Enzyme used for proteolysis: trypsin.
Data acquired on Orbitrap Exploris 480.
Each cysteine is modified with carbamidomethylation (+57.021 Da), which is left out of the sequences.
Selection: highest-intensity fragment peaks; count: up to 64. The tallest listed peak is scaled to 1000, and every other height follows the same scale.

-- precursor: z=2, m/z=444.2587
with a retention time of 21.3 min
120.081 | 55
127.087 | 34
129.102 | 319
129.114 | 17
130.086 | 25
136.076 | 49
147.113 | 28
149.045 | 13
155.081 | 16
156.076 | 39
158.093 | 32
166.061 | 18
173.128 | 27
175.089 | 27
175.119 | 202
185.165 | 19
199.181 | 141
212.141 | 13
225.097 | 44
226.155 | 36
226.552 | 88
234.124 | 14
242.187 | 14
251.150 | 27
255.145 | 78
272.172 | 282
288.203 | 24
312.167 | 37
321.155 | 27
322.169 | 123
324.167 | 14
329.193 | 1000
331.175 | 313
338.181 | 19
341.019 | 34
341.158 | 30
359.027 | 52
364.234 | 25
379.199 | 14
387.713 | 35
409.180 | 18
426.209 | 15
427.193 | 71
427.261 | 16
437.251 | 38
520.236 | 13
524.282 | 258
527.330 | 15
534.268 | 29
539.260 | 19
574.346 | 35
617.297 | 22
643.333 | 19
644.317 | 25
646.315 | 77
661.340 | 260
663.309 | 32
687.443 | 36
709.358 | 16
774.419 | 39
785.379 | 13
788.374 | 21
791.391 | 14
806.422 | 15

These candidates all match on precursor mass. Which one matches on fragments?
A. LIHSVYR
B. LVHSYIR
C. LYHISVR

A, that is, LIHSVYR.

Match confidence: 99%
Fragment annotation: y1 = 175.119; y2 = 338.181; y3 = 437.251; y4 = 524.282; y5 = 661.340; y5 2+ = 331.175; y6 = 774.419; y6 2+ = 387.713; b3 = 364.234; y1-NH3 = 158.093; y2-NH3 = 321.155; y5-H2O = 643.333; y5-NH3 = 644.317; y5-H2O 2+ = 322.169; y6-NH3 2+ = 379.199; a2 = 199.181; internal HSV = 324.167; imm R = 129.114; imm Y = 136.076